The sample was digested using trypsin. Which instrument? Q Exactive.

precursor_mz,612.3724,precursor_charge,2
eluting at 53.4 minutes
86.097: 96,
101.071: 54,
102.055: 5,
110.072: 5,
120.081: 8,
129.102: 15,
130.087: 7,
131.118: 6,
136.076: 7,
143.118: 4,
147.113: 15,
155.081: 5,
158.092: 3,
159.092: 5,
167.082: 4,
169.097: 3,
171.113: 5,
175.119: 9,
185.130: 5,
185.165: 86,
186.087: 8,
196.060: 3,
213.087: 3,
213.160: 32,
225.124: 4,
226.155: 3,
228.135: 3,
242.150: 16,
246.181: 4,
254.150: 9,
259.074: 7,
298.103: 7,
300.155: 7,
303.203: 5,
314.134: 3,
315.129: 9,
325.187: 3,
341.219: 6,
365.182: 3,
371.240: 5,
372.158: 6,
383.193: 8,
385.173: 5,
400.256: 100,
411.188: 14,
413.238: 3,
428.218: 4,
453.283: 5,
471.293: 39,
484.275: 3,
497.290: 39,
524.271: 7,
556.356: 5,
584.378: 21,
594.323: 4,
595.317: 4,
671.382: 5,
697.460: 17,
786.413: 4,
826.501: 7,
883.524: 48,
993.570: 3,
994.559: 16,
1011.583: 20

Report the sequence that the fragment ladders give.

Since the precursor at m/z 612.3724 has charge 2+, its neutral mass is 1222.730 Da.

Series: y; read from: C-terminus; start: water plus a proton (19.018):
y1 147.113: +128.095 = K
y2 246.181: +99.068 = V
y3 303.203: +57.022 = G
y4 400.256: +97.053 = P
y5 471.293: +71.037 = A
y6 584.378: +113.085 = L/I
y7 697.460: +113.082 = L/I
y8 826.501: +129.041 = E
y9 883.524: +57.023 = G
y10 1011.583: +128.059 = Q
Step from the final y ion to the whole peptide (MH+): 212.15 = a gap, perhaps L/I + V

Here is the b series, read from the N-terminus and starting from a proton (1.007):
b2 213.160: +212.153 = a gap, perhaps L/I + V
b3 341.219: +128.059 = Q

What the steps support is [212.153 Da]QGELLAPGVK; they leave the rest open. L = Leu or Ile.

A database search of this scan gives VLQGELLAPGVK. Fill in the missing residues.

Gap 212.153 -> VL (212.152)
Total: 1222.729 Da calculated, 1222.730 Da from the precursor.

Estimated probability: 0.99
Ion assignments: y1 = 147.113; y2 = 246.181; y3 = 303.203; y4 = 400.256; y5 = 471.293; y6 = 584.378; y7 = 697.460; y8 = 826.501; y9 = 883.524; y10 = 1011.583; b2 = 213.160; b3 = 341.219; y1-18 = 129.102; y1-17 = 130.087; y10-18 = 993.570; y10-17 = 994.559; y10-18^2+ = 497.290; a2 = 185.165; int(PG) = 155.081; int(QG-28) = 158.092; int(AP) = 169.097; int(LA) = 185.130; int(QG) = 186.087; int(LQ) = 242.150; int(PGV) = 254.150; int(GEL) = 300.155; int(QGE) = 315.129; int(APGV) = 325.187; int(GELL) = 413.238; immonium L/I = 86.097; immonium Q = 101.071; immonium E = 102.055